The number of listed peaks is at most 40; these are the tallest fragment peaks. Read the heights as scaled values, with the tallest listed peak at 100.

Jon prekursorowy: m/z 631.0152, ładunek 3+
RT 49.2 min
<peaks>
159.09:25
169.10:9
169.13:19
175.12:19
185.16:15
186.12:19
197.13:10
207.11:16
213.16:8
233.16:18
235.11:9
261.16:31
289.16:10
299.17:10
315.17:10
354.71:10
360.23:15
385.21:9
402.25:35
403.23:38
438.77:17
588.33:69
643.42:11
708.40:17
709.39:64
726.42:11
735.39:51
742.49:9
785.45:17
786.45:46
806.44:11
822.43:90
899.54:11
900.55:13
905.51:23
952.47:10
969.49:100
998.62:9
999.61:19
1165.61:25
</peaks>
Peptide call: QGLIK[+57.0215]EPVFSFWLNR
How sure: 0.60
Close rivals: QGLIKE[+57.0215]PVFSFWLNR, probability 0.10
These differ only in where the modification sits.
Precursor neutral mass: 1890.024 Da
Ion assignments for the first candidate: 969.49 y7, 822.43 y6, 588.33 y4, 709.39 b6-NH3, 735.39 y5, 403.23 b7-H2O^2+, 402.25 y3, 159.09 imm. W, 1165.61 y9, 905.51 b8-NH3, 175.12 y1, 169.13 int PV-CO, 708.40 b6-H2O, 207.11 int FS-CO, 726.42 b6, 806.44 b7-NH3, 354.71 b6-H2O^2+, 952.47 y7-NH3, 299.17 b3, 197.13 int PV, 315.17 int K[+57.0215]E, 289.16 y2, 235.11 int FS

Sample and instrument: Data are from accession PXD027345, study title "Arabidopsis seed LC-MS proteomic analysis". Material from Arabidopsis thaliana was analysed. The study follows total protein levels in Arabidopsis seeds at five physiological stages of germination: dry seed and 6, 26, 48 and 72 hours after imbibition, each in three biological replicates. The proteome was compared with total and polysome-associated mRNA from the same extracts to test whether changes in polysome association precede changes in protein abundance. The sample: strain: Columbia-0; material: germinating seeds; genotype: wild type; extract: total protein, chloroform/methanol precipitation, tryptic digest. Proteolysis was carried out with trypsin. Fragment spectra were generated by HCD and measured on Q Exactive HF.